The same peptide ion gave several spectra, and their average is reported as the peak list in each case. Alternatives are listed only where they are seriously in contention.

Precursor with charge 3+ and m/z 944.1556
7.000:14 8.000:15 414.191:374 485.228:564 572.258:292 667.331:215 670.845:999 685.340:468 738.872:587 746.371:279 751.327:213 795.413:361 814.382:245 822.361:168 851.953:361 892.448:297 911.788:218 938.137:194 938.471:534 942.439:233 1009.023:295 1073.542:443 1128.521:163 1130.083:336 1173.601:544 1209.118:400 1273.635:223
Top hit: VGQEASLEQWLLHPPPLLAGEDQFR (99%)
PTMs: none | Formula: C129H196N34O38 | Share of listed intensity explained: 83% | Backbone bonds with an ion: 13 of 24 | Residues whose order the peaks leave open: V1-Q3, P14-L18, G20-R25
Ion assignments: b4 = 414.19, b5 = 485.23, b6 = 572.26, b7-18 = 667.33, b7 = 685.34, y13(2+) = 738.87, b13(2+) = 746.37, y6 = 751.33, y14(2+) = 795.41, b8 = 814.38, y7 = 822.36, y15(2+) = 851.95, precursor-18(3+) = 938.14, precursor-17(3+) = 938.47, b9 = 942.44, y17(2+) = 1009.02, y18(2+) = 1073.54, b10 = 1128.52, y19(2+) = 1130.08, y20(2+) = 1173.60, y21(2+) = 1209.12, y22(2+) = 1273.64

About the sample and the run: The sample derives from Zea mays. Precursors were fragmented using CID.